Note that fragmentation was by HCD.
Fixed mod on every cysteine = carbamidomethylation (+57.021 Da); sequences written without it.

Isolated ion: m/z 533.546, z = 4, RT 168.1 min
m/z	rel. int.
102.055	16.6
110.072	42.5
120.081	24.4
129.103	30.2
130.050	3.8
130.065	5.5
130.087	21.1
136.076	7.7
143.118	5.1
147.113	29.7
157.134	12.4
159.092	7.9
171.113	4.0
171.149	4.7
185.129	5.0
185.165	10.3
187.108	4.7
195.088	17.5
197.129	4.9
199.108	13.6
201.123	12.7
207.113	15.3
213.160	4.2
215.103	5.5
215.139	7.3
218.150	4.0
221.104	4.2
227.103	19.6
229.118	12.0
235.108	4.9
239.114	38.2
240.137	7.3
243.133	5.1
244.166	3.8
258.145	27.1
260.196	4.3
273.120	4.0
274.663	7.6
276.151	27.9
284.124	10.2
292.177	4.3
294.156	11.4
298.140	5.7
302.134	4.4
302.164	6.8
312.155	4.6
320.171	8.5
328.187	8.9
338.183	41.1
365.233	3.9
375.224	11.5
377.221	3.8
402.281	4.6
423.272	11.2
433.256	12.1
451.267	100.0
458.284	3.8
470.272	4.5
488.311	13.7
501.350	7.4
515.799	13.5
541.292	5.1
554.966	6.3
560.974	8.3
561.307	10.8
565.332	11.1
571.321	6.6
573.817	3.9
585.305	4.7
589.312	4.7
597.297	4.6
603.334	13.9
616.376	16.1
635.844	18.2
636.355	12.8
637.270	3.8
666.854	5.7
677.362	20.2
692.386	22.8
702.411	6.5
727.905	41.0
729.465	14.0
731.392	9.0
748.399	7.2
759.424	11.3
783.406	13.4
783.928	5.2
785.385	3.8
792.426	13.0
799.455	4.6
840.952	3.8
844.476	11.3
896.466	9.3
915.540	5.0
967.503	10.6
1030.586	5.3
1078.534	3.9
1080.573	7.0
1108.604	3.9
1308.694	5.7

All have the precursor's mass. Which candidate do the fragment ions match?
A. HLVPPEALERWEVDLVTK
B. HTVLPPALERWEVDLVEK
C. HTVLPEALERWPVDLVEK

C, sequence HTVLPEALERWPVDLVEK. The b and y ion matches total 1 for A, 13 for B and 20 for C.

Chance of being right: 0.99
Fragment assignments:
ion	m/z
b4	451.267
immonium H	110.072
b3	338.183
y12²⁺	727.905
b2	239.114
y1-H2O	129.103
y1	147.113
y2-H2O	258.145
y11²⁺	692.386
y1-NH3	130.087
b6	677.362
int. PE	227.103
y10²⁺	635.844
immonium E	102.055
y5	603.334
y4	488.311
int. PE-CO	199.108
y13²⁺	792.426
int. TV	201.123
int. AL-CO	157.134
b4-H2O	433.256
int. DL	229.118
y3	375.224
a4	423.272
y14³⁺ iso1	561.307
int. VL-CO	185.165
int. VDL	328.187
b3-H2O	320.171
y14³⁺	560.974
immonium W	159.092
b5²⁺	274.663
int. LE-CO	215.139
b7	748.399
y9²⁺	571.321
b11²⁺	666.854
int. PEA	298.140
int. VD	215.103
int. LE	243.133
int. AL	185.129
int. PV	197.129
int. VD-CO	187.108
int. PVD	312.155
y7	799.455
int. ALER	470.272
b2-H2O	221.104
int. VL	213.160
b10²⁺	573.817
y14²⁺	840.952